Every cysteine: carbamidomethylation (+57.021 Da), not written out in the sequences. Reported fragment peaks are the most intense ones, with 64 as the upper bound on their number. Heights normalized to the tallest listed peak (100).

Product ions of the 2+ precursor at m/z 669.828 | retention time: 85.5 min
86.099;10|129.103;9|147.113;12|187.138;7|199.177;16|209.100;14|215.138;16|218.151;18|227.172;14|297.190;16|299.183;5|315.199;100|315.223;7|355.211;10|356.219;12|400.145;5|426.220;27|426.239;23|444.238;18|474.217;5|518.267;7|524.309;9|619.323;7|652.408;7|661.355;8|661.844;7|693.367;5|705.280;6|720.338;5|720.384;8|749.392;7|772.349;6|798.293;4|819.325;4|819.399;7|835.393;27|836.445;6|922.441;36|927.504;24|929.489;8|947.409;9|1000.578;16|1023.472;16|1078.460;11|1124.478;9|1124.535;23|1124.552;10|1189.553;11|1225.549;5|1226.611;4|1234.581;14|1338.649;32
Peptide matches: {"ITTTSN(deam)TTYHAK": "90%"}
Modifications: deamidation on N6; Matched intensity: 33%; Backbone bonds with an ion: 10 of 11; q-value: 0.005; Order not fixed by the main ion series: N6-T7
Annotation:
  147.113 y1+
  218.151 y2+
  355.211 y3+
  518.267 y4+
  619.323 y5+
  835.393 y7+
  922.441 y8+
  1023.472 y9+
  1124.535 y10+
  1225.549 y11+
  215.138 b2+
  720.338 b7+
  129.103 y1-H2O+
  1338.649 parent+
  86.099 Imm-L/I

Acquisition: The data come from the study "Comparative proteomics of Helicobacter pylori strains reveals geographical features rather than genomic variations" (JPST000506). Experimental condition: organism: Helicobacter pylori. The proteins were cleaved with trypsin.